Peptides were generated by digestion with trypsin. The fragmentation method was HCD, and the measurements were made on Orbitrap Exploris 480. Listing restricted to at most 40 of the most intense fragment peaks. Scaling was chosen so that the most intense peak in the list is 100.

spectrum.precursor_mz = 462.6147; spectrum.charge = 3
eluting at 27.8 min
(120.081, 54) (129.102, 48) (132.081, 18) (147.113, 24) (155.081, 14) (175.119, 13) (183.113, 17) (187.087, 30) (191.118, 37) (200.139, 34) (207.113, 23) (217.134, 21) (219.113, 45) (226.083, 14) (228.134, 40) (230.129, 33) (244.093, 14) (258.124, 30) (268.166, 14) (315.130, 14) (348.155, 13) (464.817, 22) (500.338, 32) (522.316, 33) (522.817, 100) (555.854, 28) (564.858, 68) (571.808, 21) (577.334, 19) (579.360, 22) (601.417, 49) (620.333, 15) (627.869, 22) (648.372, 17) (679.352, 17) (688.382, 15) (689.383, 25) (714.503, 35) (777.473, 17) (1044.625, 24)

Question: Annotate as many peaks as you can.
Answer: y10 2+ at 564.858, y5 at 601.417, y6 at 714.503, a2 at 230.129, y9 2+ at 500.338, b2 at 258.124, y10-H2O 2+ at 555.854, y8 2+ at 464.817, y1 at 175.119

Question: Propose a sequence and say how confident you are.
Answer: AWEATLLGLKKR - very high, 99%

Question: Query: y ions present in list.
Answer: y1, y5, y6, y8, y9 and y10.

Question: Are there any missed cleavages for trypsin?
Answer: The peptide has 2, after K10 and K11.

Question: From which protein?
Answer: Verru_Chthon cassette protein A (Amuc_0172, B2ULX2), residues 1039 to 1050; it is shared, with other genes numbering 1.

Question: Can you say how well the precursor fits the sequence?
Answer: Theory gives m/z 462.6136; the error is then +2.3 ppm.